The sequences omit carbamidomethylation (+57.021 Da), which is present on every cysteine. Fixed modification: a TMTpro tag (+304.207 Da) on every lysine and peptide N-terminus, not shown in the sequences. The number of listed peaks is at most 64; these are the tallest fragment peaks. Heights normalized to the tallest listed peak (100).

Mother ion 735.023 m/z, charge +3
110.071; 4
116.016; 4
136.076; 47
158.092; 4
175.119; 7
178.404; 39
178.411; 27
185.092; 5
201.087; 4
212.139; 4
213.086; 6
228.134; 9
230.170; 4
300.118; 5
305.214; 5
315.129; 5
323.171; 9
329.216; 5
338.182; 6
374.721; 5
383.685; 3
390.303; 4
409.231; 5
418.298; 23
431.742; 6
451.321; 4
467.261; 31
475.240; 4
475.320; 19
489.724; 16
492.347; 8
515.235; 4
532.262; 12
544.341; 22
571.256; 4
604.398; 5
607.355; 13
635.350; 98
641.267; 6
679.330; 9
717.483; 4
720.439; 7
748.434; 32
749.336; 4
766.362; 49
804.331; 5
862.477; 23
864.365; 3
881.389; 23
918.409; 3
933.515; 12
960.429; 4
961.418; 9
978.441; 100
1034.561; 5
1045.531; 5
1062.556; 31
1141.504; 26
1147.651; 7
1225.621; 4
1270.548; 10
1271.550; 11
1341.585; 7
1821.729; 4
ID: LGCINAEYPDSFGHYR (confidence 99%)
Molecular formula: C92[13C]7H144N24[15N]2O29S
Calculated monoisotopic mass: 2202.0489 Da
Bonds covered: 15 of 15
Protein: Alpha-1,6-mannosyl-glycoprotein 2-beta-N-acetylglucosaminyltransferase (MGAT2, Q10469)
Protein's organism: Homo sapiens
Measured neutral mass: 2202.047 Da
Residues the ladder does not order: none
Explained peaks:
978.441 y8
635.350 b3
766.362 y6
136.076 immonium Y
748.434 b4
1062.556 b7
1141.504 y9
881.389 y7
418.298 b1
862.477 b5
475.320 b2
489.724 y8(2+)
607.355 a3
532.262 y4
933.515 b6
1271.550 y10 M+1
1270.548 y10
961.418 y8-NH3
228.134 IN internal
679.330 y5
720.439 a4
175.119 y1
1341.585 y11
213.086 PD internal
338.182 y2
641.267 PDSFGH internal
305.214 tag ion
1034.561 a7
300.118 PDS internal
1045.531 b7-NH3
185.092 PD-CO internal
315.129 NAE internal
390.303 a1
158.092 y1-NH3
475.240 y3
571.256 y9(2+)
515.235 y4-NH3
960.429 y8-H2O
201.087 AE internal
110.071 immonium H
749.336 y6-NH3
1225.621 b8
383.685 y6(2+)
864.365 y7-NH3

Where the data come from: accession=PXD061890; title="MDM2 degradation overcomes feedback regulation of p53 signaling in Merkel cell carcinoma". Sample source (organism): Homo sapiens. The digesting enzyme was trypsin. Instrument: Orbitrap Fusion Lumos (fragmentation by HCD).